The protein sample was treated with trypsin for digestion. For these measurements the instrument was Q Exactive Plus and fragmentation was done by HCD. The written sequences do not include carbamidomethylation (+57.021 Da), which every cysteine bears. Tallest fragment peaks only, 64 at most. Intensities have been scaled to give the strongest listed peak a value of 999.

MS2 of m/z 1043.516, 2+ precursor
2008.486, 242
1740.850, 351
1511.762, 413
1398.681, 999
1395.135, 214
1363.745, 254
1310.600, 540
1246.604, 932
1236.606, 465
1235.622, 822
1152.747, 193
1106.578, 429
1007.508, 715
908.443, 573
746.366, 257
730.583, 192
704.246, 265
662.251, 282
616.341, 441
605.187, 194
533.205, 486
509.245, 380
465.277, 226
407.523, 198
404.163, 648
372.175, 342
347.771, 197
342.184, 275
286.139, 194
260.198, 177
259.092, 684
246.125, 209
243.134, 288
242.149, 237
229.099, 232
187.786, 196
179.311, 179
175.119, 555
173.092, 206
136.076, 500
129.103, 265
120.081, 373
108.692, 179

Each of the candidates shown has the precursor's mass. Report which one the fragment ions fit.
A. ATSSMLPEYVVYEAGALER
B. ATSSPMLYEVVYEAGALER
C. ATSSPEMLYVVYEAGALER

B, sequence ATSSPMLYEVVYEAGALER.

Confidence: confident, 99%
Peak identities:
mz,ion
136.076,imm(Y)
173.092,b2
175.119,y1
242.149,int GAL
342.184,int PML
616.341,y6
908.443,y8
1007.508,y9
1106.578,y10
1235.622,y11
1398.681,y12
1511.762,y13